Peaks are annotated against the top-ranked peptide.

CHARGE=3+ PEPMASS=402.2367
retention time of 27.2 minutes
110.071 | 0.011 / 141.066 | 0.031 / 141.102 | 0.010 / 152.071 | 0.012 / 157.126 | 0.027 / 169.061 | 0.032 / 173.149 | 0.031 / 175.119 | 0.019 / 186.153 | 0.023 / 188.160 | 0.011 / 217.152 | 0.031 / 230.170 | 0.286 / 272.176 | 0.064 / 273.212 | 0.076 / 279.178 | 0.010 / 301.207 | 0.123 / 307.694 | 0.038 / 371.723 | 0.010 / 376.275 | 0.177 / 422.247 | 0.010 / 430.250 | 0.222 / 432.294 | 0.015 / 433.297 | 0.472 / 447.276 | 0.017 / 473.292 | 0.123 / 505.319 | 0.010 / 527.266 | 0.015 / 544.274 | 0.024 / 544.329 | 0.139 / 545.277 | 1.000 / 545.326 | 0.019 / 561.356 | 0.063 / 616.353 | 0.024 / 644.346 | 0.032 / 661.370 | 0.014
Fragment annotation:
376.28 → y1 +K[TMT6plex]
433.30 → y2 +G
217.15 → y2++
561.36 → y3 +Q
301.21 → b1 +[TMT6plex]-A
430.25 → b2 +E
545.28 → b3 +D
644.35 → b4 +V
544.33 → y3-NH3
527.27 → b3-H2O
273.21 → a1
616.35 → a4
230.17 → tag ion
First choice: [TMT6plex]-AEDVQGK[TMT6plex] (99%)
Calculated monoisotopic mass: 1203.6865 Da
Share of listed intensity explained: 83%
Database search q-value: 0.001
Precursor neutral mass: 1203.688 Da
Order taken from the database: none

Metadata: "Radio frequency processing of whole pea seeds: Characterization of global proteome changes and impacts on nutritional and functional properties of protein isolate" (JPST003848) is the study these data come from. Sample source (organism): Lathyrus oleraceus subsp. oleraceus. The sample: material: seed protein isolate. Proteolysis was carried out with trypsin. These are HCD spectra acquired on Q Exactive.